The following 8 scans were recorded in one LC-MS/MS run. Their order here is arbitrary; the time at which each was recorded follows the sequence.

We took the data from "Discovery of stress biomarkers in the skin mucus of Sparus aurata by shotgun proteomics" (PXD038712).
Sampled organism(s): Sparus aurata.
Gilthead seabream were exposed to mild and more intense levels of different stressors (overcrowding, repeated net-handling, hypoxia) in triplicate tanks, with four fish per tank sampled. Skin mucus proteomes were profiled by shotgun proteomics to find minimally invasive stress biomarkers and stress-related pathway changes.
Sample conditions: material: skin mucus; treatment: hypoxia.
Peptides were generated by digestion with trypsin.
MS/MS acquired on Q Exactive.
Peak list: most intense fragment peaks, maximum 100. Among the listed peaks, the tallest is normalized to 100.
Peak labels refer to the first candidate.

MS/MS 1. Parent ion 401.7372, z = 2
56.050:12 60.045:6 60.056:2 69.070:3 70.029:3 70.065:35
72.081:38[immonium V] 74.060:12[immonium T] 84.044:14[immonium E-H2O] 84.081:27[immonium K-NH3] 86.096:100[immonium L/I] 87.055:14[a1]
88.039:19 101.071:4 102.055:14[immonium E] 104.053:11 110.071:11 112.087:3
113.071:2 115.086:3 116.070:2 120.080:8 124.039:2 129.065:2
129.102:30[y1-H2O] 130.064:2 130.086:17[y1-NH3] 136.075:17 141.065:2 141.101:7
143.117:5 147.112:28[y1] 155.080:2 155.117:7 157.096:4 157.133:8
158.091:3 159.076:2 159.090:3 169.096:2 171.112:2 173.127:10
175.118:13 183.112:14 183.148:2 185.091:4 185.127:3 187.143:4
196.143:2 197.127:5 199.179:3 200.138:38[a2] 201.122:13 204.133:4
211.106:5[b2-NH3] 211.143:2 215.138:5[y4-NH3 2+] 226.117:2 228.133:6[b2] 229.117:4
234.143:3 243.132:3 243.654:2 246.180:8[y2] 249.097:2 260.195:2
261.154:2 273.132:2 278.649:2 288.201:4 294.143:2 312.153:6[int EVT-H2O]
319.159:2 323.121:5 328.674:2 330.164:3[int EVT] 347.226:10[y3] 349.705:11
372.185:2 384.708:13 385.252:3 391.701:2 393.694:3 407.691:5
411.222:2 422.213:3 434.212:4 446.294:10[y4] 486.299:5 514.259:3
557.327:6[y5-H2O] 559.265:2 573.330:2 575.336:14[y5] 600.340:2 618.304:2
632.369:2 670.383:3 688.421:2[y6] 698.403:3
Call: NLEVTVK (high)
tR = 31.1 min

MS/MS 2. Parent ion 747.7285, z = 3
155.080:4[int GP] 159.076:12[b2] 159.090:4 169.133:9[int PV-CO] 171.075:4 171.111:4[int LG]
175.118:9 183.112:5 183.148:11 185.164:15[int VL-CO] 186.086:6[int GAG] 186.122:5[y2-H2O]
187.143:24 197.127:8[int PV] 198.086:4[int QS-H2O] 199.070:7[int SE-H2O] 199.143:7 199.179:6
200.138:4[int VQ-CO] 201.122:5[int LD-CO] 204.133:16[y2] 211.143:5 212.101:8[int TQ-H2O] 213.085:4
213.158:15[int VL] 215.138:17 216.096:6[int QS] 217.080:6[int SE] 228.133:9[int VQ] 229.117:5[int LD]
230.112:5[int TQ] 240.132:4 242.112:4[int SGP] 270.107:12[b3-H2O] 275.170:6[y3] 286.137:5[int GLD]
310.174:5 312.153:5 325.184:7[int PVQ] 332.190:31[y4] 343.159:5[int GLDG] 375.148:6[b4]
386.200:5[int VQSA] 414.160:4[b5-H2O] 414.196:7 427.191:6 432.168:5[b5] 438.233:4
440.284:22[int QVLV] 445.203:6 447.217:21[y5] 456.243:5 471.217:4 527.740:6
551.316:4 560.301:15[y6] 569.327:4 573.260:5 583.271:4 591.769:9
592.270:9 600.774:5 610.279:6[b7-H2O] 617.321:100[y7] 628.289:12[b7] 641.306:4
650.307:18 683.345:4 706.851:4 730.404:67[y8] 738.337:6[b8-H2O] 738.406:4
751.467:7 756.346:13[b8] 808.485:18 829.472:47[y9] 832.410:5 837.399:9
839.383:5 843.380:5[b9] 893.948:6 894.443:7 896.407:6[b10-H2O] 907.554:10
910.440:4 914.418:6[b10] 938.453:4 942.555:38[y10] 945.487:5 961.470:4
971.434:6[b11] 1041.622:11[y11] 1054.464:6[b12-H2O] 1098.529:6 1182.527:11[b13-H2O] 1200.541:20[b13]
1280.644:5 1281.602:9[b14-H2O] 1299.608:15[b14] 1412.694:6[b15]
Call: ASESGPVQSAGTQVLVLGLDGAGK (high)
tR = 121.1 min

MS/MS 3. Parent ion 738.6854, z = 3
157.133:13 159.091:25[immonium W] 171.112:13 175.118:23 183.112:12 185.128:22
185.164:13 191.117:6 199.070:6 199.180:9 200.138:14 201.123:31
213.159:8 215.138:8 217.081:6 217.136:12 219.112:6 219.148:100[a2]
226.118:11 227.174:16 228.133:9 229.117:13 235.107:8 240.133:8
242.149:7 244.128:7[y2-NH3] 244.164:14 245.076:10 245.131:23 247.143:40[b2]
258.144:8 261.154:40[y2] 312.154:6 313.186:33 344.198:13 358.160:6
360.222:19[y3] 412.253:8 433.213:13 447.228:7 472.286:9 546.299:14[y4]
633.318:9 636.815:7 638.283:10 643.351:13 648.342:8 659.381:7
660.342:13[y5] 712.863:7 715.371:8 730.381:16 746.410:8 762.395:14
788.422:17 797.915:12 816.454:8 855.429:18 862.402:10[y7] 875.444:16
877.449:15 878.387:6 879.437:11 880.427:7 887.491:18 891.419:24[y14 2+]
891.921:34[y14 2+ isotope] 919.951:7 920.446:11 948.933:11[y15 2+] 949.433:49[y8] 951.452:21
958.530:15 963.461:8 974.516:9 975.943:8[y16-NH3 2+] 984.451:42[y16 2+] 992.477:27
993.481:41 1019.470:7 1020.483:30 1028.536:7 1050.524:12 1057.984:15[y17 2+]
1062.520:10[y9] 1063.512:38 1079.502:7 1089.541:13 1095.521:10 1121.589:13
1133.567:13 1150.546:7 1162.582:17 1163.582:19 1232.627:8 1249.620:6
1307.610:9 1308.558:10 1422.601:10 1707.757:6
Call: VFADFRQQC[Carbamidomethyl]LSSDNWVNK (high)
tR = 99.8 min

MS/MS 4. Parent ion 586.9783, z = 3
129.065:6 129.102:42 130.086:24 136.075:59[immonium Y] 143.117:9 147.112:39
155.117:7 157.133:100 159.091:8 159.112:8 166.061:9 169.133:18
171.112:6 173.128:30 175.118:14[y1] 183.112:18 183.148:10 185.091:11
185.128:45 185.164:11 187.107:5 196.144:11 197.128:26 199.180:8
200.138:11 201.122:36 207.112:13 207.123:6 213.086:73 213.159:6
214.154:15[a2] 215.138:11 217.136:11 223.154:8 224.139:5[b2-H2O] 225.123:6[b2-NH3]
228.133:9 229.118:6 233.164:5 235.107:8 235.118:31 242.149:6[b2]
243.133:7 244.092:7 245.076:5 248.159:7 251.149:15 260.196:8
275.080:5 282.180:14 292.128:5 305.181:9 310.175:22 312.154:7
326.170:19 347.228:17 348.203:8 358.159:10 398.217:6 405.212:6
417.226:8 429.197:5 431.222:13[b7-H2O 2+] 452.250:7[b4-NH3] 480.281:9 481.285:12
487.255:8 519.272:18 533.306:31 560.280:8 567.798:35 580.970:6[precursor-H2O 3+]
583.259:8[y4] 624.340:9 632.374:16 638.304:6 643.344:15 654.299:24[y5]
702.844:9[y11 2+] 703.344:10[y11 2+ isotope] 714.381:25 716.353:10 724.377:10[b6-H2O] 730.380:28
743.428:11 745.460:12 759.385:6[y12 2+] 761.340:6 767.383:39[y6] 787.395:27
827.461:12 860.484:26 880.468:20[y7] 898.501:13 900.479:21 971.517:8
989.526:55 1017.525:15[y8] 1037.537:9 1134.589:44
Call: QLLNC[Carbamidomethyl]LHIIAMYNR (high)
tR = 132.1 min

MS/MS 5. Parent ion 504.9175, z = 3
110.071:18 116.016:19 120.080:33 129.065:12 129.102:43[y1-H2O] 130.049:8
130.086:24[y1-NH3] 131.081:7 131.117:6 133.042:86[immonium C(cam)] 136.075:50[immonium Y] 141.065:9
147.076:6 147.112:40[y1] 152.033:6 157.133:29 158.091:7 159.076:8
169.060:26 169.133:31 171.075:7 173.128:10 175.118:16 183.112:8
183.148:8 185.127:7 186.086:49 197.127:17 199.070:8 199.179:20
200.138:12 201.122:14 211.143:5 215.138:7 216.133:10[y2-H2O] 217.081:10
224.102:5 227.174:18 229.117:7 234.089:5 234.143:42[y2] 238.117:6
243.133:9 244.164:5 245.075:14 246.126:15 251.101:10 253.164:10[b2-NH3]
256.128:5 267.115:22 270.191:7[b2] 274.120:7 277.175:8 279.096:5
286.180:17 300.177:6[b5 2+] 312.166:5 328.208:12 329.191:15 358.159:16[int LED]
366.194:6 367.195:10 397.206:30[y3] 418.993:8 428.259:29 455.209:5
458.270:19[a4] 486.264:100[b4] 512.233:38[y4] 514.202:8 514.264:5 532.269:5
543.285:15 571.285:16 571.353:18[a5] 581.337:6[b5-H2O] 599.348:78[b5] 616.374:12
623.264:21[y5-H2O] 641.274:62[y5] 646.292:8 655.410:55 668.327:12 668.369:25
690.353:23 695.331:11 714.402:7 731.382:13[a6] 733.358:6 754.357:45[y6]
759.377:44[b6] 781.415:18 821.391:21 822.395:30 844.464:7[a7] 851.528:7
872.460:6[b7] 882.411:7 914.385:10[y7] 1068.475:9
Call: LRSELC[Carbamidomethyl]LEDYSK (high)
tR = 59.9 min

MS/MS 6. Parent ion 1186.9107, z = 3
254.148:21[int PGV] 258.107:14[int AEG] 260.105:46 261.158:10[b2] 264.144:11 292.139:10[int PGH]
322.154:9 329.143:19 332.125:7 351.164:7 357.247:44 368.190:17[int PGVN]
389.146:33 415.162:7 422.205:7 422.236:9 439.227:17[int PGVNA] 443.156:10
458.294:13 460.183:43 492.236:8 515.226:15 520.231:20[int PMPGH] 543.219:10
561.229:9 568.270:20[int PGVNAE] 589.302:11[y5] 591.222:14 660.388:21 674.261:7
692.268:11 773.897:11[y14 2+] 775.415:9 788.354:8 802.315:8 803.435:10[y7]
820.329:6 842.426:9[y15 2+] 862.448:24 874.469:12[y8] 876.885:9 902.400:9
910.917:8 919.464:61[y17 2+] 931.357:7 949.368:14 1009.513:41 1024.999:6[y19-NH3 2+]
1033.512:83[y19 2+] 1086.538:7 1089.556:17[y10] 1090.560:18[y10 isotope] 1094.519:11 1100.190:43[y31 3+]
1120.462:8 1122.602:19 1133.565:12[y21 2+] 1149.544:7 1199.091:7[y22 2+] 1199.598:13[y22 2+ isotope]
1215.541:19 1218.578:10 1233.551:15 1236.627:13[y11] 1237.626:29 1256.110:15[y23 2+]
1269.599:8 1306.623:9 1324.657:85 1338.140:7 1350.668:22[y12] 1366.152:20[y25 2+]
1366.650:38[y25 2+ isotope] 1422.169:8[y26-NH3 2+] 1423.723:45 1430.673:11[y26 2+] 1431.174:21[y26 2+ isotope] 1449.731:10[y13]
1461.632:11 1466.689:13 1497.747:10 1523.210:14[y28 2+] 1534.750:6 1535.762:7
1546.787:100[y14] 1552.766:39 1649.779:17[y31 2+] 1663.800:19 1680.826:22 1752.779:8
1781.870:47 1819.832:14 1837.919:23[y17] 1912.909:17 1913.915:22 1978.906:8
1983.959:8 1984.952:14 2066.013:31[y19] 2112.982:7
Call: IFPGVNAEGYNMSIPMPGHPVNFSQATLSQAQR (high)
tR = 140.5 min

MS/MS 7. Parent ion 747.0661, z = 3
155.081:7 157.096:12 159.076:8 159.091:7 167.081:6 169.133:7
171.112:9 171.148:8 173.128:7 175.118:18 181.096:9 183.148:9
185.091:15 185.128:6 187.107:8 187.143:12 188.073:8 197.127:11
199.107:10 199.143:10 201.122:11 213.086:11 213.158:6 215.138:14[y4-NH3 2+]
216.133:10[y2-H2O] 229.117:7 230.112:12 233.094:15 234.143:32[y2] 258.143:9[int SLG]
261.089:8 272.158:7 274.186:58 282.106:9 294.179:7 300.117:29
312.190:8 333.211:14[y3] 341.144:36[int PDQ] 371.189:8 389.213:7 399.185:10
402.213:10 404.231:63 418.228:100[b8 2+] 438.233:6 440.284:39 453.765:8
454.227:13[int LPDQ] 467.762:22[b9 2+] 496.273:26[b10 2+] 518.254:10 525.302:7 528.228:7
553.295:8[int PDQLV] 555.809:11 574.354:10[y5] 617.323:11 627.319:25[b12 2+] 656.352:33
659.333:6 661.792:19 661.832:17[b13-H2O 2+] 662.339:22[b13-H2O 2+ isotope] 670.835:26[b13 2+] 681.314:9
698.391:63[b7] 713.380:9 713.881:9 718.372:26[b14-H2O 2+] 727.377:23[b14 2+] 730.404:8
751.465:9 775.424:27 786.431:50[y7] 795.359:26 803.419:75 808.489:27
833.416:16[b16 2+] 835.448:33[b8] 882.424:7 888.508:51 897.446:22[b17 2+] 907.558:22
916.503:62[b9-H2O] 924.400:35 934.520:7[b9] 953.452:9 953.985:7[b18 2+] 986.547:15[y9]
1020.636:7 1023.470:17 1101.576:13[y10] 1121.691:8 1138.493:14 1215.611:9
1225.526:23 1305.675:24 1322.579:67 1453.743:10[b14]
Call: RNLSLGGHVGFDSLPDQLVSK (high)
Another precursor seems to contribute: GRPITMFIPSDVENYEDVR, charge 3, m/z 746.70; its peaks: y1 175.118, y2 274.186, y3 389.213, y4 518.254, b6 656.352, y5 681.314, y6 795.359, b7 803.419, y7 924.400, y8 1023.470, y9 1138.493, b11 1215.611, y10 1225.526, y11 1322.579
tR = 121.9 min

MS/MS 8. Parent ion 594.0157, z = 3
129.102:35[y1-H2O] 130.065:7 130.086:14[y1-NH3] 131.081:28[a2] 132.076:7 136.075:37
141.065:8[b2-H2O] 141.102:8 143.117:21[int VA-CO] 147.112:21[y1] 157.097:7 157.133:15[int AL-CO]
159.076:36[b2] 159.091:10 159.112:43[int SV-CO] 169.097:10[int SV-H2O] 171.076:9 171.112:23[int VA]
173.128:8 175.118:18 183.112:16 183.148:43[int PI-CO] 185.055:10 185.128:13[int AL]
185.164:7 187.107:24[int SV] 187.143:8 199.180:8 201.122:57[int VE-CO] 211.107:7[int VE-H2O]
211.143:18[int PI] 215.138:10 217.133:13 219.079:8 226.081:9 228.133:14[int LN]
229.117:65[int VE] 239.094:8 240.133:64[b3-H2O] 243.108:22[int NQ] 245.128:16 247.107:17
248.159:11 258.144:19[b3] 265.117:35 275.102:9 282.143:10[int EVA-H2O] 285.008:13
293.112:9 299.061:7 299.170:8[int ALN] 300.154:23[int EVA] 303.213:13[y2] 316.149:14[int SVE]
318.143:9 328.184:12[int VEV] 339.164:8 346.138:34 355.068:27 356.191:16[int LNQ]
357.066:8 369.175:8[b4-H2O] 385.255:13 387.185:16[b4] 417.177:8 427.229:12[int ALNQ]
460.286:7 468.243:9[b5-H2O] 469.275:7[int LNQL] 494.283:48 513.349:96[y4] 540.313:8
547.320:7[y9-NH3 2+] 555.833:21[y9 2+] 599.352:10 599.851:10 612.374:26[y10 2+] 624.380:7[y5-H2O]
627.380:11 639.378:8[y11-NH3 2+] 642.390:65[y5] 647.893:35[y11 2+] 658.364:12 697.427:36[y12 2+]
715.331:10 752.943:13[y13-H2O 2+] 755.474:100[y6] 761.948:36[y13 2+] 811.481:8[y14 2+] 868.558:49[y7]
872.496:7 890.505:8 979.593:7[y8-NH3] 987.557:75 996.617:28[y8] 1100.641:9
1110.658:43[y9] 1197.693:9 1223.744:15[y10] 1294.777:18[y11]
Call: ASVEVALNQLLEPIRK (high)
tR = 130.5 min